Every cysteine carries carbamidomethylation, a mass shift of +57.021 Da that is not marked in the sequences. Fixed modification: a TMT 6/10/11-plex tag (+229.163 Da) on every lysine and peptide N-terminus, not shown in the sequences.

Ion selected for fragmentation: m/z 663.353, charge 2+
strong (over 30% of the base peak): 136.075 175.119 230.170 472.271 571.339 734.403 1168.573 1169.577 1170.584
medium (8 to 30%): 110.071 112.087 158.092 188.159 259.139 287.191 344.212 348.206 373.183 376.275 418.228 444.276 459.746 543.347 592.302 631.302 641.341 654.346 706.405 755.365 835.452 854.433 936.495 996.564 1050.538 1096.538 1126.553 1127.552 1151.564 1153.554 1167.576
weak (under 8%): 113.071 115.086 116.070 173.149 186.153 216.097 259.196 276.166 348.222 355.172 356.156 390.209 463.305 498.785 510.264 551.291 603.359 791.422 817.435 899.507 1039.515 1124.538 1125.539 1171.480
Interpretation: GGQVYTTNTR
Probability correct: 99%
PTMs: only the fixed ones
Formula: C53[13C]4H93N16[15N]O19
Monoisotopic mass: 1324.6938 Da
Bond coverage: 9 of 9
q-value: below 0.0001
Organism: Mus musculus
Ions assigned: 112.09 -> imm(R-NH3), 136.08 -> imm(Y), 158.09 -> y1-NH3, 175.12 -> y1, 216.10 -> int. TN, 230.17 -> tag ion, 259.14 -> y2-NH3, 259.20 -> a1, 276.17 -> y2, 287.19 -> b1, 344.21 -> b2, 373.18 -> y3-NH3, 390.21 -> y3, 444.28 -> a3, 472.27 -> b3, 543.35 -> a4, 571.34 -> b4, 592.30 -> y5, 654.35 -> prec-H2O^2, 706.41 -> a5, 734.40 -> b5, 755.37 -> y6, 817.44 -> b6-H2O, 835.45 -> b6, 854.43 -> y7, 936.50 -> b7, 1039.52 -> y9, 1050.54 -> b8

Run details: Sample from Mus musculus. Tissue-resolved proteome and N-glycoproteome atlas of adult male and female C57BL/6N mice across many tissues. Each tissue was analysed as a TMT 11-plex set of five males and five females plus a pooled reference. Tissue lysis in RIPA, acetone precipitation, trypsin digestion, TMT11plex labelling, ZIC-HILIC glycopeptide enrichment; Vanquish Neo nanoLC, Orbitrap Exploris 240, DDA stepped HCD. Sample details: strain: C57BL/6N; sex: male and female mixed in TMT set. Cleaved with trypsin. Peptides were fragmented with HCD and the spectra were recorded on Orbitrap Exploris 240.